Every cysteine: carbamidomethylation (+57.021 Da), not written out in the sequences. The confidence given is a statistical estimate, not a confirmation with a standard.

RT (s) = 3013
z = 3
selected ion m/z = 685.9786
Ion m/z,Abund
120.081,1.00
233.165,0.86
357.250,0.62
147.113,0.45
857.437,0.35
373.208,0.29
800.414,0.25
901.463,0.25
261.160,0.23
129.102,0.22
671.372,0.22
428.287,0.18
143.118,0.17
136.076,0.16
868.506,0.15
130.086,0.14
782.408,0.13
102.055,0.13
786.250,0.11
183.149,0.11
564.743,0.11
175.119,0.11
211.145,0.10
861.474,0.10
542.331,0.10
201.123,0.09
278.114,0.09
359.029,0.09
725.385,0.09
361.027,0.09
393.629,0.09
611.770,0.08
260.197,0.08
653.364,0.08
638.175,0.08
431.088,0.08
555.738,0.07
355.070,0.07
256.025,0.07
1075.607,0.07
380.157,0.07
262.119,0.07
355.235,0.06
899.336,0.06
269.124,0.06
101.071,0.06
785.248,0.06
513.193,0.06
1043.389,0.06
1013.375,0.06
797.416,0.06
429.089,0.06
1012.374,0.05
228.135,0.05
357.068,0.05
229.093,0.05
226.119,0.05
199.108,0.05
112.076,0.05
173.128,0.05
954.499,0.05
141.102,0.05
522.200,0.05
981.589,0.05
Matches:
1. IFNNGADLSGITEENAPLK with an iron(III) ion in place of three protons (+52.911 Da) (unlocalised) | 0.90
Observed mass: 2054.914 Da
Explained peaks: 120.081 = imm. F | 233.165 = a2 | 357.250 = y3 | 147.113 = y1 | 800.414 = y7 | 901.463 = y8 | 261.160 = b2 | 129.102 = y1-H2O | 671.372 = y6 | 428.287 = y4 | 130.086 = y1-NH3 | 782.408 = y7-H2O | 102.055 = imm. E | 183.149 = internal PL-CO | 211.145 = internal PL | 542.331 = y5 | 201.123 = internal LS | 260.197 = y2 | 653.364 = y6-H2O | 262.119 = internal FN | 785.248 = b7 | 229.093 = internal NN | 173.128 = internal LS-CO

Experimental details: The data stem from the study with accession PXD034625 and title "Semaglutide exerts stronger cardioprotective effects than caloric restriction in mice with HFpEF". Biological source: Mus musculus. Sample details: material: blood plasma. Proteolysis: trypsin. Fragmentation used: HCD.